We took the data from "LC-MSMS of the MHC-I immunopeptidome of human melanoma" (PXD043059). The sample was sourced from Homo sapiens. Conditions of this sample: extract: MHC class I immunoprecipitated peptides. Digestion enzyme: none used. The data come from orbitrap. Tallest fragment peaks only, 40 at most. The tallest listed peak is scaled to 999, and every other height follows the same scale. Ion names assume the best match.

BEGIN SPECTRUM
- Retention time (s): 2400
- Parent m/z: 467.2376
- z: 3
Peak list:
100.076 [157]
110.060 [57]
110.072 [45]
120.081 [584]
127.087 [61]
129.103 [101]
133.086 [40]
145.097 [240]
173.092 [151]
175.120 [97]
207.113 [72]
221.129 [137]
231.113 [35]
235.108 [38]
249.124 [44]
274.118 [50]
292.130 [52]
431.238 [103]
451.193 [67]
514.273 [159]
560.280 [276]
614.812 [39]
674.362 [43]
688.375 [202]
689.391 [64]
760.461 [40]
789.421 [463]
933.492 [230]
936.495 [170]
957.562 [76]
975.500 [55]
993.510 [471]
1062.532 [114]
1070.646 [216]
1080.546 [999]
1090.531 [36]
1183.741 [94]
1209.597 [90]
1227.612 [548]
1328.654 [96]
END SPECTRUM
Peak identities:
y1	175.120
y3	431.238
y4	560.280
y5	688.375
y6	789.421
y7	936.495
y8	993.510
y9	1080.546
y10	1227.612
y11	1328.654
b2	173.092
y8-H2O	975.500
y9-H2O	1062.532
y10-H2O	1209.597
a2	145.097
int. FS-CO	207.113
int. TF-CO	221.129
int. TF-H2O	231.113
int. FS	235.108
int. TF	249.124
int. FSG-H2O	274.118
int. FSG	292.130
imm F	120.081
Proposed peptide: ATFSGFTKEQQR 0.99
Modifications: none; Chemical formula: C61H94N18O20; Calculated monoisotopic mass: 1398.6892 Da; Precursor mass error: +1.3 ppm; Explained intensity: 77%; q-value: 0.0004; Protein's organism: Homo sapiens